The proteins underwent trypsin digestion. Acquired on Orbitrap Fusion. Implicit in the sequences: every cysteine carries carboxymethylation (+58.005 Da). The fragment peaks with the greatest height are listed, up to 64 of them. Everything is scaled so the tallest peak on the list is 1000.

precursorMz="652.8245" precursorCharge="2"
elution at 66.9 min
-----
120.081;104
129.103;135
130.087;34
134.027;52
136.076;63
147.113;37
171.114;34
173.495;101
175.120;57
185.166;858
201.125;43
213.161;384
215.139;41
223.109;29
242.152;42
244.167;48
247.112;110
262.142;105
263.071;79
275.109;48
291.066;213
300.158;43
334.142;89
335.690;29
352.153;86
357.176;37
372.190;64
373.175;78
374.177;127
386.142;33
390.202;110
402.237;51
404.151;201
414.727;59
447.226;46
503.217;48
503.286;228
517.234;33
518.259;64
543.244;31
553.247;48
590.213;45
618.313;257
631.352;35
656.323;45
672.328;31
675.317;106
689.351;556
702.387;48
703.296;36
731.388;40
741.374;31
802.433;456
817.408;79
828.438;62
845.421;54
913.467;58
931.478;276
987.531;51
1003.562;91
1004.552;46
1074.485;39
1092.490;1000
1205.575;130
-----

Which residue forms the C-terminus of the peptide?
K, that is, lysine.

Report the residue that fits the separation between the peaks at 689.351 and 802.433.
With a residue mass of 113.084, leucine or isoleucine (L/I) matches the gap of 113.082.

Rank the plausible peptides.
VLCELADLQDK
Match probability: 0.99
Competing matches: -

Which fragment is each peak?
1092.490: y9
185.166: a2
689.351: y6
802.433: y7
213.161: b2
931.478: y8
618.313: y5
503.286: y4
291.066: CE internal
404.151: LCE internal
129.103: y1-H2O
1205.575: y10
374.177: b3
390.202: y3
247.112: LC-CO internal
262.142: y2
263.071: CE-CO internal
373.175: y3-NH3
372.190: y3-H2O
913.467: y8-H2O
275.109: LC internal
503.217: b4
300.158: LAD internal
242.152: LQ internal
1074.485: y9-H2O
147.113: y1
357.176: DLQ internal
130.087: y1-NH3
386.142: LCE-H2O internal
517.234: LCEL internal
672.328: y6-NH3

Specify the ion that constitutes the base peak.
That peak, m/z 1092.490, is y9: the last 9 residues (CELADLQDK), charge 1+.

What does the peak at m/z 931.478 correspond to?
m/z 931.478 is identified as y8, representing the last 8 residues (ELADLQDK), charge 1+.